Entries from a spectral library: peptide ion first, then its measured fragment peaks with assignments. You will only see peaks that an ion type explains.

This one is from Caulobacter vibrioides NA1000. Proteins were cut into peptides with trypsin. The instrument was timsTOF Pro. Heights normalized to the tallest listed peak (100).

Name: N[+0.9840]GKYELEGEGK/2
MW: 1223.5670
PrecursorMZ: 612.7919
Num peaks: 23
283.14 6 b3-18
301.15 2 b3
390.20 9 y4
446.20 3 b4-18
464.21 5 b4
501.23 3 y5-18
519.24 7 y5
575.25 2 b5-18
593.26 4 b5
603.78 6 parent-18^2
632.32 9 y6
688.32 1 b6-18
706.34 3 b6
743.36 1 y7-18
761.37 13 y7
835.38 2 b7
892.40 1 b8
906.43 1 y8-18
924.43 14 y8
1021.45 3 b9
1052.53 9 y9
1109.55 15 y10
1224.58 100 parent
Assignment confidence: 0.99